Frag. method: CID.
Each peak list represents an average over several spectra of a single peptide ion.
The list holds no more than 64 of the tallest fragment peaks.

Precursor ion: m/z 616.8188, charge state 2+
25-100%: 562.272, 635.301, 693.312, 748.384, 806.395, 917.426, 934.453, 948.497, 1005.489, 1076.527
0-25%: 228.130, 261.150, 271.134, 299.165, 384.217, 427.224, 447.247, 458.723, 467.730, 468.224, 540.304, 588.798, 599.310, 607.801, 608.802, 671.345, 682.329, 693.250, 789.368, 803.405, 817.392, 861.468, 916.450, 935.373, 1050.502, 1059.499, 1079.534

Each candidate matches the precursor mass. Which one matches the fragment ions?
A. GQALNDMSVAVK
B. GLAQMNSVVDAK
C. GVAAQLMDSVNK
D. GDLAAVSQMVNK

C, namely GVAAQLMDSVNK. The number of matched b and y ions is 1 for A, 0 for B, 14 for C and 1 for D.

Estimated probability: 99%
Peak labels: 228.130: b3, 261.150: y2, 271.134: AAQ internal, 299.165: b4, 384.217: AAQL internal, 427.224: b5, 447.247: y4, 458.723: y8-H2O 2+, 467.730: y8 2+, 540.304: b6, 562.272: y5, 607.801: prec-H2O 2+, 671.345: b7, 693.312: y6, 789.368: y7-NH3, 806.395: y7, 916.450: y8-H2O, 917.426: y8-NH3, 934.453: y8, 1005.489: y9, 1059.499: y10-NH3, 1076.527: y10